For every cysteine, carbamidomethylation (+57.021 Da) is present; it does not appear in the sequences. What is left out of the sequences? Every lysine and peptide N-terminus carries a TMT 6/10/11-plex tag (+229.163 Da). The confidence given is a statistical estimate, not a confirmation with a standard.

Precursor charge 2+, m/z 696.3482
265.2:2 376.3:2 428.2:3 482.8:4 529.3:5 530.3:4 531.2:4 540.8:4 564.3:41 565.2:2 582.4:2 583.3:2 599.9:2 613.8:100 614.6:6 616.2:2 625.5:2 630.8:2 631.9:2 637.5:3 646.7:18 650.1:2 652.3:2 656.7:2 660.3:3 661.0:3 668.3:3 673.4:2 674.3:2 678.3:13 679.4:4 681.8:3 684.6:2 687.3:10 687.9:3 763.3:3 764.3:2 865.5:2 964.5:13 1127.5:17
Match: EDYLDVYVF (prob. 80%); alternatively another sequence or form (prob. 20%)
Neutral mass: 1390.682 Da
Labelled peaks: y2 at 265.2; y3 at 428.2; b3 at 637.5; prec-H2O++ at 687.3; b5 at 865.5; b6 at 964.5; b7 at 1127.5

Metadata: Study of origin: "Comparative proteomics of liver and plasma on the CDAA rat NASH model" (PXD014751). The sample under study is from Rattus norvegicus. Digested with trypsin. Fragment spectra were generated by CID and measured on Orbitrap Fusion Lumos. Fragment masses are of low resolution, good to about 0.5 m/z.